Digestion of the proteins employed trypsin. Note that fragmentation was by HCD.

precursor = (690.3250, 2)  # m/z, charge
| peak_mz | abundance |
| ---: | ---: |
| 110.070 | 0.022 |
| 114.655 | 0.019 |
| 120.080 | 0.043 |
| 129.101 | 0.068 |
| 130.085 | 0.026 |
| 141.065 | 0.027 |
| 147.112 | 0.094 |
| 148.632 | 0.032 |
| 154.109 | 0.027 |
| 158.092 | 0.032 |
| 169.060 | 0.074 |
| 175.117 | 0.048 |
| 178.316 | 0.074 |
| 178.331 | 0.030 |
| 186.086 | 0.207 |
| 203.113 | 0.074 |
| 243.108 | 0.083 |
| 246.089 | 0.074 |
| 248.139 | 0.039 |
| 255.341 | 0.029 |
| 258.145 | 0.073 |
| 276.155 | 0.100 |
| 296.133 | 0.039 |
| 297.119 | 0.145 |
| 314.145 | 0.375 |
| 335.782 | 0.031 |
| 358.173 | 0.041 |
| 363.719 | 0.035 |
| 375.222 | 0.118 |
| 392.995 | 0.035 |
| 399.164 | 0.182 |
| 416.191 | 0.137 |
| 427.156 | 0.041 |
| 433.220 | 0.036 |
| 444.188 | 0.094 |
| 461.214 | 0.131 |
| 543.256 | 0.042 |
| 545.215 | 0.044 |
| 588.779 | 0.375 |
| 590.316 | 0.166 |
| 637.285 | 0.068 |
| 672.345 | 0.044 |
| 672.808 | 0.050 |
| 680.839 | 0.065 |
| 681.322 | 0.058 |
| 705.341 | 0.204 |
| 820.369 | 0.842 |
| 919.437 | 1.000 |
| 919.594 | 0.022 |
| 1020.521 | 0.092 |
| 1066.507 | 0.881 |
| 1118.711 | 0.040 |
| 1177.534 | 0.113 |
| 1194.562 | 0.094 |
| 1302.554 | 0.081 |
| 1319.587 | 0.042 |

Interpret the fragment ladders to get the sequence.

A precursor at m/z 690.3250 with charge 2+ means a neutral mass of 1378.635 Da.

y series, C-terminal residue first, counted from water plus a proton (19.018):
y1 147.112: +128.094 = K
y2 276.155: +129.043 = E
y3 375.222: +99.067 = V
y5 590.316: +215.094 = a gap consistent with N + T, or Q + S
y6 705.341: +115.025 = D
y7 820.369: +115.028 = D
y8 919.437: +99.068 = V
y9 1066.507: +147.070 = F
y10 1194.562: +128.055 = Q
From the final y ion to the whole peptide (MH+): 185.08 = a gap consistent with A + N, or G + Q

b series, read from the N-terminus, beginning at a proton (1.007):
b2 186.086: +185.079 = a gap consistent with A + N, or G + Q
b3 314.145: +128.059 = Q
b4 461.214: +147.069 = F

From these steps alone: <gap 185.079>QFVDD<gap 215.094>VEK.

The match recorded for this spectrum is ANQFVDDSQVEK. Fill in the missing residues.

185.079: AN, 185.080 by calculation
215.094: SQ, 215.091 by calculation
Total: 1378.636 Da calculated, 1378.635 Da from the precursor.

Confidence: almost certain, 99%
Interpreted peaks: Imm-F (120.080); y1-18 (129.101); y1-17 (130.085); y1 (147.112); a2 (158.092); b2-17 (169.060); b2 (186.086); NQ internal (243.108); y2-18 (258.145); y2 (276.155); b3-18 (296.133); b3-17 (297.119); b3 (314.145); y3 (375.222); a4 (433.220); b4-17 (444.188); b4 (461.214); b5-17 (543.256); y10-18^2 (588.779); y5 (590.316); precursor-18^2 (681.322); y6 (705.341); y7 (820.369); y8 (919.437); y9 (1066.507); y10-17 (1177.534); y10 (1194.562)